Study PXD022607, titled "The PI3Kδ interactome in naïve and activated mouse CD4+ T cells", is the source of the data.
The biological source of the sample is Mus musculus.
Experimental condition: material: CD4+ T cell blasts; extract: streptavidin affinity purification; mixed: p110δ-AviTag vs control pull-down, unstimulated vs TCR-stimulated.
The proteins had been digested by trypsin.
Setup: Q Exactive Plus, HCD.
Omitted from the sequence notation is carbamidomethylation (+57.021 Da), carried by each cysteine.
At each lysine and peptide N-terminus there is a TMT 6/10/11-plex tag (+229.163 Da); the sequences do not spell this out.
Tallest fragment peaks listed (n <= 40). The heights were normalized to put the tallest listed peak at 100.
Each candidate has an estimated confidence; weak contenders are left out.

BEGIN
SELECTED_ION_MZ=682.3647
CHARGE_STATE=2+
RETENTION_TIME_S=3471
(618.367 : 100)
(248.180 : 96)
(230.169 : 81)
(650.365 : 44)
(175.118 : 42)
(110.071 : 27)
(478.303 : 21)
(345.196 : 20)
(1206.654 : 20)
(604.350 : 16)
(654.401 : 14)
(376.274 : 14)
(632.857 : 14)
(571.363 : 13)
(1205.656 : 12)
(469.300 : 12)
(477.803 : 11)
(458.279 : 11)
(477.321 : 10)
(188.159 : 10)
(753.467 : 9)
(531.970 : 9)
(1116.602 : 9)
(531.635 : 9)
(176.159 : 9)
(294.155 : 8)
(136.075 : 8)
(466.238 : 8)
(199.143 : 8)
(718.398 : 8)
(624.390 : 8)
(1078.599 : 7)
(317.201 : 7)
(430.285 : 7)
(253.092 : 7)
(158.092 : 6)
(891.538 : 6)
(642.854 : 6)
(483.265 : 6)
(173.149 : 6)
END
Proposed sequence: DLLM(+15.99)VPM(+15.99)QR
Confidence in the match: 99%
Formula: C55[13C]4H103N14[15N]O17S2
Calculated monoisotopic mass: 1362.7202 Da
Error: -3.9 ppm
Share of listed intensity explained: 36%
Bonds covered: 5 of 8
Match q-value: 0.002
Protein match: Proto-oncogene vav (Vav1, P27870)
Organism: Mus musculus
Neutral mass: 1362.715 Da
Order not shown by the fragments: V5-Q8
Annotated peaks: 158.092: y1-NH3; 175.118: y1; 230.169: tag ion; 317.201: a1; 345.196: b1; 430.285: a2; 458.279: b2; 483.265: y4-CH4SO; 571.363: b3; 650.365: precursor-CH4SO++; 654.401: b4-CH4SO; 718.398: b4; 753.467: b5-CH4SO